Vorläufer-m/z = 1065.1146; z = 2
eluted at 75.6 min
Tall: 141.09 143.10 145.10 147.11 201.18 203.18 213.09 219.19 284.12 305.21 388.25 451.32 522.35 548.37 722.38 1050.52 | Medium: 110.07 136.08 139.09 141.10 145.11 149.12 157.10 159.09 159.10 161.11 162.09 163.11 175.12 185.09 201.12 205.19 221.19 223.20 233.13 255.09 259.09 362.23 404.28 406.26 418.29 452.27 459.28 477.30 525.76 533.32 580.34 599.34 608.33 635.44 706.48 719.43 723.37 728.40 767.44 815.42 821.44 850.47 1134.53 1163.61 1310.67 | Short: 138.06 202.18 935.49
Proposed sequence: (+304.21)-TAMNVNDLFLAIAK(+304.21)
Confidence in the match: confident, 99%
Lower-ranked matches: none
Modified residues: an iTRAQ 8-plex tag on the N-terminus and an iTRAQ 8-plex tag on K14; Precursor error: -1.4 ppm; Protein match: Ras-related protein Rab-5B (RAB5B, P61020); Location: 166-179; Protein's organism: Homo sapiens
Fragment annotation:
ion	m/z
y1	451.32
y2	522.35
tag ion	305.21
b7	1050.52
b4	722.38
b2	477.30
b1	406.26
b8	1163.61
b3	608.33
b2-H2O	459.28
y3	635.44
b5	821.44
b9	1310.67
y4	706.48
a3	580.34
b6	935.49

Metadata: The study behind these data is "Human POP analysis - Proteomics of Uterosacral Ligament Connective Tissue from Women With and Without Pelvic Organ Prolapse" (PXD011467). Material from Homo sapiens was analysed. Experimental condition: material: uterosacral ligament connective tissue. Digestion protease: trypsin. Acquisition was done on Q Exactive.